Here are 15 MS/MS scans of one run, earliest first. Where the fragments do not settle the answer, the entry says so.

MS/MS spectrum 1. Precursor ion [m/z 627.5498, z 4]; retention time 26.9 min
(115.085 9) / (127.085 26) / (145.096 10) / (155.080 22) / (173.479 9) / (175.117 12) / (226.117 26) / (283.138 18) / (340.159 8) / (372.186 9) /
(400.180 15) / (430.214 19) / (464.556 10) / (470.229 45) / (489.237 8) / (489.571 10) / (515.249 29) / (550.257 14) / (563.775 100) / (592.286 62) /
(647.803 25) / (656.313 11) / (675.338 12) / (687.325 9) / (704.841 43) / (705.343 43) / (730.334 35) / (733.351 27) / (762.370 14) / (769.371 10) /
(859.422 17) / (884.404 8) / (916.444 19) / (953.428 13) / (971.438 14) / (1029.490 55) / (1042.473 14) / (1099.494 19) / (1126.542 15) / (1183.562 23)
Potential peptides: unidentified

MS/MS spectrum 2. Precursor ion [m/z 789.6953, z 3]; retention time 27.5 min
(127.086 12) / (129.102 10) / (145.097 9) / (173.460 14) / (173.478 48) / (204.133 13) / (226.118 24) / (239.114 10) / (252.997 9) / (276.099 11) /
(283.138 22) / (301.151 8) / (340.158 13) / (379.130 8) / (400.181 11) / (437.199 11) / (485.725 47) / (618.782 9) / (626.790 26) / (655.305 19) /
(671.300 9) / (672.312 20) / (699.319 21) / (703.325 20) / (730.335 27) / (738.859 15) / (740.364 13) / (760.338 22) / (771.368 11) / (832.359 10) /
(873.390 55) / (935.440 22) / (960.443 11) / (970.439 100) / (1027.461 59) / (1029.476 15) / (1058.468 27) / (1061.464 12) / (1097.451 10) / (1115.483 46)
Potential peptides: not identified

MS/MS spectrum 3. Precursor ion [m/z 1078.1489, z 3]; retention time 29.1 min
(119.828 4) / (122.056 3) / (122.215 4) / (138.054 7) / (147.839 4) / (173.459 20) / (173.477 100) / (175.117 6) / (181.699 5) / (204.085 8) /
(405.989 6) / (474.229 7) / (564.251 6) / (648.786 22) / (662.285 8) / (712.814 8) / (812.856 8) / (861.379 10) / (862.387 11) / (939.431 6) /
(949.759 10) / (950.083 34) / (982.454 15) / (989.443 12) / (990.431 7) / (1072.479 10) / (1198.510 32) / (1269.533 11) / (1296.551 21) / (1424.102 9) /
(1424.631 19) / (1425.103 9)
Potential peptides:
1. GPSGSP[Oxidation]GP[Oxidation]DGNKGEP[Oxidation]GAVGAAGAP[Oxidation]GHQGAAGMP[Oxidation]GER [0.15]
2. GP[Oxidation]SGSP[Oxidation]GPDGNKGEP[Oxidation]GAVGAAGAP[Oxidation]GHQGAAGMP[Oxidation]GER [0.15]
These differ only in where the modification sits.
Labelled peaks under the best match: [(175.117, "y1+"), (474.229, "y4+"), (662.285, "y6+"), (861.379, "y9+"), (989.443, "y10+"), (1296.551, "y13+"), (648.786, "y13++"), (1424.631, "y15+"), (712.814, "y15++"), (982.454, "y22++"), (1424.102, "y31++"), (1269.533, "b14+"), (1072.479, "precursor-NH3+++"), (564.251, "int. P[Oxidation]GHQGA")]

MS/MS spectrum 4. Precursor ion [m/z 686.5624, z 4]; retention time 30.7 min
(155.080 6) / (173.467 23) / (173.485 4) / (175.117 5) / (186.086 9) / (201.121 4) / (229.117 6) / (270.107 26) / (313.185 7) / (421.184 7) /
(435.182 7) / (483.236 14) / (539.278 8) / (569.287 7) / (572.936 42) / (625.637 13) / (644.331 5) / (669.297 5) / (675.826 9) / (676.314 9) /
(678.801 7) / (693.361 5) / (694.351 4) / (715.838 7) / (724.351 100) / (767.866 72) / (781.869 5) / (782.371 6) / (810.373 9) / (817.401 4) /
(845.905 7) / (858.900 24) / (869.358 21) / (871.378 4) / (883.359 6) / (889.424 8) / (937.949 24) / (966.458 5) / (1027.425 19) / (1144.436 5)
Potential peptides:
1. GTP[Oxidation]GPKGDDGEPGDPGTDNNRP[Oxidation]GPPGPR [0.15]
2. GTP[Oxidation]GPKGDDGEPGDPGTDNNRPGPP[Oxidation]GPR [0.15]
These differ only in where the modification sits.
Labelled peaks under the best match: [(175.117, "y1+"), (693.361, "y7+"), (539.278, "y10++"), (675.826, "y13++"), (724.351, "y14++"), (483.236, "y14+++"), (781.869, "y15++"), (810.373, "y16++"), (858.900, "y17++"), (572.936, "y17+++"), (421.184, "b9++"), (1027.425, "b11+"), (715.838, "y14-NH3++"), (155.080, "int. GP"), (270.107, "int. PGD"), (782.371, "y15++ M+1")]

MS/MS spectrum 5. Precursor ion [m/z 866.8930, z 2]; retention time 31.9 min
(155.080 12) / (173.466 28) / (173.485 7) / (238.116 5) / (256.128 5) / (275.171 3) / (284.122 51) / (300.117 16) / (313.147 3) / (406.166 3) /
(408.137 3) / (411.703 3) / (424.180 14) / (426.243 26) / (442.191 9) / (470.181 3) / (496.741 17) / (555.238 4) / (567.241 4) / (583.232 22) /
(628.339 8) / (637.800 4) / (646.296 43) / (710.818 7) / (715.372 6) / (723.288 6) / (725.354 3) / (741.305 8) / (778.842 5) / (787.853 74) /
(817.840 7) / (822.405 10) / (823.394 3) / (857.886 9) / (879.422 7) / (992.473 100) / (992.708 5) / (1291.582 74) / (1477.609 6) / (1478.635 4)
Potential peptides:
1. GTPGEP[Oxidation]GEP[Oxidation]GPP[Oxidation]GEPGPR [0.75]
Labelled peaks: [(426.243, "y4+"), (725.354, "y7+"), (822.405, "y8+"), (879.422, "y9+"), (992.473, "y10+"), (496.741, "y10++"), (1291.582, "y13+"), (646.296, "y13++"), (710.818, "y14++"), (787.853, "y16++"), (256.128, "b3+"), (313.147, "b4+"), (442.191, "b5+"), (555.238, "b6+"), (741.305, "b8+"), (778.842, "y16-H2O++"), (238.116, "b3-H2O+"), (424.180, "b5-H2O+"), (723.288, "b8-H2O+"), (857.886, "precursor-H2O++"), (155.080, "int. PG"), (284.122, "int. PGE"), (300.117, "int. GEP[Oxidation]"), (567.241, "int. P[Oxidation]GEP[Oxidation]GP"), (583.232, "int. PGEP[Oxidation]GE")]

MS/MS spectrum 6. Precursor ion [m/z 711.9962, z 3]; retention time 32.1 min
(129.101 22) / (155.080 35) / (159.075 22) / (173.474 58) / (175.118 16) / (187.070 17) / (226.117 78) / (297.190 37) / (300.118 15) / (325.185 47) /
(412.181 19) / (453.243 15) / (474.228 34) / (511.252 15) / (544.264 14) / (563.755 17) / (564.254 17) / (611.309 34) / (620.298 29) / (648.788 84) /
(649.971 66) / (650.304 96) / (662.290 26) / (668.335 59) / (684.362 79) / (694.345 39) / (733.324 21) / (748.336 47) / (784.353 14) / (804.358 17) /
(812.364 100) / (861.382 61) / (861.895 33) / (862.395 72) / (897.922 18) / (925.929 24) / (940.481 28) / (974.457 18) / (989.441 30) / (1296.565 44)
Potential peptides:
1. GEPGAVGAAGAP[Oxidation]GHQGAAGMP[Oxidation]GER [0.75]
Labelled peaks: [(175.118, "y1+"), (474.228, "y4+"), (662.290, "y6+"), (733.324, "y7+"), (804.358, "y8+"), (861.382, "y9+"), (989.441, "y10+"), (563.755, "y11++"), (1296.565, "y13+"), (648.788, "y13++"), (748.336, "y16++"), (812.364, "y18++"), (861.895, "y19++"), (925.929, "y21++"), (974.457, "y22++"), (649.971, "y22+++"), (187.070, "b2+"), (412.181, "b5+"), (511.252, "b6+"), (564.254, "b14-H2O++"), (159.075, "a2+"), (155.080, "int. PG"), (226.117, "int. PGA"), (300.118, "int. P[Oxidation]GE"), (325.185, "int. PGAV"), (453.243, "int. PGAVGA"), (650.304, "y22+++ M+1")]

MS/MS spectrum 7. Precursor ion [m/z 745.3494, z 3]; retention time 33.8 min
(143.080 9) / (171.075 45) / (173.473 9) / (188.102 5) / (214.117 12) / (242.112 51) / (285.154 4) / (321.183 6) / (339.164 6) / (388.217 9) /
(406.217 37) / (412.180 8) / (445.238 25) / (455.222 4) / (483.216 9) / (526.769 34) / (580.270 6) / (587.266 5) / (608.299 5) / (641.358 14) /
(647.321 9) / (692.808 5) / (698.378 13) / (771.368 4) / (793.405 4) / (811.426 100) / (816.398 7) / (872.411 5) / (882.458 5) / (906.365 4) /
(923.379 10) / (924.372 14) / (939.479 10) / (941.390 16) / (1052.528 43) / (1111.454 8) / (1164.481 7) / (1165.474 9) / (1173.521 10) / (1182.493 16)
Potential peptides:
1. GETGNSGPP[Oxidation]GAP[Oxidation]GAP[Oxidation]GAP[Oxidation]GPVGPSGK [0.35]
Labelled peaks: [(388.217, "y4+"), (445.238, "y5+"), (641.358, "y7+"), (321.183, "y7++"), (698.378, "y8+"), (811.426, "y9+"), (406.217, "y9++"), (882.458, "y10+"), (939.479, "y11+"), (1052.528, "y12+"), (526.769, "y12++"), (647.321, "y15++"), (816.398, "y19++"), (941.390, "b11+"), (1111.454, "b13+"), (1182.493, "b14+"), (214.117, "y5-H2O++"), (923.379, "b11-H2O+"), (924.372, "b11-NH3+"), (1164.481, "b14-H2O+"), (1165.474, "b14-NH3+"), (143.080, "int. P[Oxidation]G-CO"), (171.075, "int. P[Oxidation]G"), (242.112, "int. SGP"), (339.164, "int. PP[Oxidation]GA"), (412.180, "int. P[Oxidation]GAP[Oxidation]G"), (483.216, "int. P[Oxidation]GAP[Oxidation]GA")]

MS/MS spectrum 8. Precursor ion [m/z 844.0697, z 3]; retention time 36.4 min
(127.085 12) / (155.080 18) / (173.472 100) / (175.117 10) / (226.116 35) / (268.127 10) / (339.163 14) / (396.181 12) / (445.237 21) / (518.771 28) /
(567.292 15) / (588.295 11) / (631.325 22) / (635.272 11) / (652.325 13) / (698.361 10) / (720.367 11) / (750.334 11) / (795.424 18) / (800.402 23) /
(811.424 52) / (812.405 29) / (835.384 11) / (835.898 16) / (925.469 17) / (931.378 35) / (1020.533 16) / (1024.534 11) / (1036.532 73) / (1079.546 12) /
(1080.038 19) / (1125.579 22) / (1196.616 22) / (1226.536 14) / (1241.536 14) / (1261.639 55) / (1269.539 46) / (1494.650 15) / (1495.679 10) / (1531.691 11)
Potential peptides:
1. GDRGETGNSGPP[Oxidation]GAPGAPGAP[Oxidation]GPVGPSGK [0.30]
Labelled peaks: [(445.237, "y5+"), (811.424, "y9+"), (1036.532, "y12+"), (518.771, "y12++"), (1261.639, "y15+"), (631.325, "y15++"), (800.402, "y19++"), (931.378, "b10+"), (1269.539, "b14+"), (635.272, "b14++"), (1494.650, "b17+"), (1241.536, "a14+"), (127.085, "int. GP-CO"), (155.080, "int. GP"), (226.116, "int. GAP"), (268.127, "int. GPP[Oxidation]"), (339.163, "int. PP[Oxidation]GA")]

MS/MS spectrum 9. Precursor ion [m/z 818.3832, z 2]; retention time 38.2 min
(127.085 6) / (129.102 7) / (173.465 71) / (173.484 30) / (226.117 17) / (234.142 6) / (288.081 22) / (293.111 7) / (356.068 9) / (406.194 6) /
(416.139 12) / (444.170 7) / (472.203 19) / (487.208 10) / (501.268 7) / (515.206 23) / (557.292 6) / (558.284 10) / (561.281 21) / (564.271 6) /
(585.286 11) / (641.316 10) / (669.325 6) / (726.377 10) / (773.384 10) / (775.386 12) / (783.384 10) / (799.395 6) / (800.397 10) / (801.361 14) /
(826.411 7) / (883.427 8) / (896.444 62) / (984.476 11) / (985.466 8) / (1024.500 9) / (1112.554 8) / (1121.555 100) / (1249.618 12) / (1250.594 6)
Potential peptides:
1. DGDVGAPGAP[Oxidation]GPAGPAGEK [0.70]
Labelled peaks: [(501.268, "y5+"), (558.284, "y6+"), (726.377, "y8+"), (896.444, "y10+"), (1024.500, "y12+"), (1121.555, "y13+"), (561.281, "y13++"), (1249.618, "y15+"), (288.081, "b3+"), (444.170, "b5+"), (515.206, "b6+"), (129.102, "y1-H2O+"), (226.117, "int. GAP")]

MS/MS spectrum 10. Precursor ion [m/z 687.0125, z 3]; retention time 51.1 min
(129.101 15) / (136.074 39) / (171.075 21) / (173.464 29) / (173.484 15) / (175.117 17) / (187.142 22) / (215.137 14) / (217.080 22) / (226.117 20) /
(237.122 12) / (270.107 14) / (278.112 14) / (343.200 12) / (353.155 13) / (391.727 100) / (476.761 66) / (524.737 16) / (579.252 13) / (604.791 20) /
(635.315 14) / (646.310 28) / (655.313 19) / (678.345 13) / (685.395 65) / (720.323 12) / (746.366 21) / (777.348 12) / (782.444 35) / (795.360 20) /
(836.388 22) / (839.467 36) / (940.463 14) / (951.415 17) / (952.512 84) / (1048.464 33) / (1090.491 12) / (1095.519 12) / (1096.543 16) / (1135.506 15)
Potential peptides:
1. GSVGPDGPAGPAGSP[Oxidation]GPP[Oxidation]GVIGAR [0.40]
Labelled peaks: [(175.117, "y1+"), (685.395, "y7+"), (343.200, "y7++"), (782.444, "y8+"), (391.727, "y8++"), (839.467, "y9+"), (952.512, "y10+"), (476.761, "y10++"), (795.360, "b10+"), (226.117, "b3-H2O+"), (720.323, "b9-H2O+"), (777.348, "b10-H2O+"), (171.075, "int. P[Oxidation]G"), (270.107, "int. GPD")]

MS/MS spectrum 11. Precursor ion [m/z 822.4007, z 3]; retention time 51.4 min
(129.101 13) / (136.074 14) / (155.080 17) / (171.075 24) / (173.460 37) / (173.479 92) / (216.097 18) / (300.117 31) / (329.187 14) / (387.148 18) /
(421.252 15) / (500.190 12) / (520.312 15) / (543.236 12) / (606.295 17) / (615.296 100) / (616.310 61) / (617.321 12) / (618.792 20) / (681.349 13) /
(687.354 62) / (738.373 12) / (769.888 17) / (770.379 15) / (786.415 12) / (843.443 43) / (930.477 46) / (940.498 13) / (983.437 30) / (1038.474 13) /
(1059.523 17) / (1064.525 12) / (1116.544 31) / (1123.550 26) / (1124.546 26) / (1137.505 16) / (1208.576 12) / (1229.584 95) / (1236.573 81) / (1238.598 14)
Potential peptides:
1. GDTGP[Oxidation]AGPKGEPGVP[Oxidation]GESGVAGVMGPR [0.15]
2. GDTGPAGP[Oxidation]KGEPGVP[Oxidation]GESGVAGVMGPR [0.15]
3. GDTGPAGPKGEP[Oxidation]GVP[Oxidation]GESGVAGVMGPR [0.05]
These differ only in where the modification sits.
Labelled peaks under the best match: [(329.187, "y3+"), (616.310, "y6+"), (687.354, "y7+"), (786.415, "y8+"), (843.443, "y9+"), (930.477, "y10+"), (1059.523, "y11+"), (1116.544, "y12+"), (1229.584, "y13+"), (615.296, "y13++"), (983.437, "b11+"), (1137.505, "b13+"), (1236.573, "b14+"), (618.792, "b14++"), (606.295, "y13-H2O++"), (1208.576, "a14+"), (155.080, "int. GP"), (171.075, "int. GP[Oxidation]"), (300.117, "int. P[Oxidation]GE"), (387.148, "int. DTGP[Oxidation]"), (543.236, "int. P[Oxidation]GESGV")]

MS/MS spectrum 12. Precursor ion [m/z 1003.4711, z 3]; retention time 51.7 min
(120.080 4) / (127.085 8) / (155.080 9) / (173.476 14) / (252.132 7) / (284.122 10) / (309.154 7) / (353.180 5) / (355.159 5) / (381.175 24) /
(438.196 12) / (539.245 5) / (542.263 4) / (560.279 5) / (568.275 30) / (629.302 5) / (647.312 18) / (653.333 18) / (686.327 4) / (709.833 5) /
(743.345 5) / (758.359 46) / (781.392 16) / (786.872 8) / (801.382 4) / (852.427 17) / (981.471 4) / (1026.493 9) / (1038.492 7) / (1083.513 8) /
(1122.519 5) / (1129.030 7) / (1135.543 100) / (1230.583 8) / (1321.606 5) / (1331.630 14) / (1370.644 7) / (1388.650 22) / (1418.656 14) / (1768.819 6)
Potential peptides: no peptide assigned

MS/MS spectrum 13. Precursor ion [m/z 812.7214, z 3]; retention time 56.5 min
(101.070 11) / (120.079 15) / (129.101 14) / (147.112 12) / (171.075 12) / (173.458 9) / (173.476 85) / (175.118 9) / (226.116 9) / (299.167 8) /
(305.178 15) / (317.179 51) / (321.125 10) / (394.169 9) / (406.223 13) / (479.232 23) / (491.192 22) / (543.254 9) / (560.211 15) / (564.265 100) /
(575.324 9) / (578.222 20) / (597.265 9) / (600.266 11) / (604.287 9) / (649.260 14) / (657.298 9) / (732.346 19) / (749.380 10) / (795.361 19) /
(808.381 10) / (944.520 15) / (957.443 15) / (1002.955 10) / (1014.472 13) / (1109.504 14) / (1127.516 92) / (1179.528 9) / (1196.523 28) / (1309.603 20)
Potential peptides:
1. GEQGPAGPP[Oxidation]GFQGLP[Oxidation]GPQGATGEP[Oxidation]GK [0.35]
Labelled peaks: [(147.112, "y1+"), (317.179, "y3+"), (604.287, "y6+"), (732.346, "y8+"), (479.232, "y10++"), (1014.472, "y11+"), (1127.516, "y12+"), (564.265, "y12++"), (1196.523, "b13+"), (1309.603, "b14+"), (129.101, "y1-H2O+"), (299.167, "y3-H2O+"), (1109.504, "y12-H2O+"), (171.075, "int. P[Oxidation]G"), (226.116, "int. PQ"), (543.254, "int. PP[Oxidation]GFQ"), (101.070, "Q immonium"), (120.079, "F immonium")]

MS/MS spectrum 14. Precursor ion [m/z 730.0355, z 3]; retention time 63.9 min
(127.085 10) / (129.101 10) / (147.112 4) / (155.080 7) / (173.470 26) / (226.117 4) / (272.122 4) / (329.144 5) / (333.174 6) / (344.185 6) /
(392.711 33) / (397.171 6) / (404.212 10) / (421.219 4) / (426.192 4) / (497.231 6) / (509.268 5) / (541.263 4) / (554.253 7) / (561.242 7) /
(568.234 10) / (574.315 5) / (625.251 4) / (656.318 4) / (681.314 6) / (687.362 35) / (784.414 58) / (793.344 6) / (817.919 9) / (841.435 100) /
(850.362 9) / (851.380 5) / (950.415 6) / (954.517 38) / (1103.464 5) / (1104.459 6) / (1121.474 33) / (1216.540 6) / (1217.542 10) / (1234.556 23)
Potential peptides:
1. GDVGPAGPP[Oxidation]GENGLIGPP[Oxidation]GLAGEK [0.70]
Labelled peaks: [(147.112, "y1+"), (333.174, "y3+"), (404.212, "y4+"), (574.315, "y6+"), (687.362, "y7+"), (344.185, "y7++"), (784.414, "y8+"), (392.711, "y8++"), (841.435, "y9+"), (421.219, "y9++"), (954.517, "y10+"), (817.919, "y17++"), (272.122, "b3+"), (329.144, "b4+"), (426.192, "b5+"), (497.231, "b6+"), (554.253, "b7+"), (950.415, "b11+"), (1121.474, "b13+"), (1234.556, "b14+"), (129.101, "y1-H2O+"), (1103.464, "b13-H2O+"), (1104.459, "b13-NH3+"), (1216.540, "b14-H2O+"), (1217.542, "b14-NH3+"), (127.085, "int. GP-CO"), (155.080, "int. GP"), (226.117, "int. GPA"), (397.171, "int. PP[Oxidation]GE"), (509.268, "int. PP[Oxidation]GLAG"), (568.234, "int. PP[Oxidation]GENG")]

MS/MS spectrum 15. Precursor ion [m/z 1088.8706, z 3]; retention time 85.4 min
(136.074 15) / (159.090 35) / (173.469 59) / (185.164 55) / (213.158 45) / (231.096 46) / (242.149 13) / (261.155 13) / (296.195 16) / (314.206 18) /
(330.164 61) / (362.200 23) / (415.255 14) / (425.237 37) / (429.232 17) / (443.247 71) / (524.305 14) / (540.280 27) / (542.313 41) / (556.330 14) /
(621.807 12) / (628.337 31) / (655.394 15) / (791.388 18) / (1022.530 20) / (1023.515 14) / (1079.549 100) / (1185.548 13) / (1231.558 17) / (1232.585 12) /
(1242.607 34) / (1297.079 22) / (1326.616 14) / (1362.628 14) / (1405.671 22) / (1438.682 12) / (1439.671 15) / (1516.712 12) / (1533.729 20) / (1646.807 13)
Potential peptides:
1. LVTEVIQNGDDFTWIQYYPNNH[Carbamidomethyl]VVTNK [0.35]
Labelled peaks: [(261.155, "y2+"), (362.200, "y3+"), (1079.549, "y9+"), (540.280, "y9++"), (1242.607, "y10+"), (621.807, "y10++"), (1405.671, "y11+"), (1533.729, "y12+"), (1646.807, "y13+"), (213.158, "b2+"), (314.206, "b3+"), (443.247, "b4+"), (542.313, "b5+"), (655.394, "b6+"), (1516.712, "y12-NH3+"), (1297.079, "y21-NH3++"), (296.195, "b3-H2O+"), (425.237, "b4-H2O+"), (524.305, "b5-H2O+"), (185.164, "a2+"), (231.096, "int. TE"), (242.149, "int. IQ"), (330.164, "int. VTE"), (429.232, "int. VTEV"), (136.074, "Y immonium"), (159.090, "W immonium")]

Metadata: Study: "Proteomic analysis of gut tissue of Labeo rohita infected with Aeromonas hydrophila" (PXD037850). Sample species: Labeo rohita. Conditions of this sample: material: intestine tissue; treatment: vehicle (PBS injection); time: 48 hours post infection. Protease used: trypsin. The peptide ions were fragmented by HCD; the mass spectrometer was Orbitrap Fusion.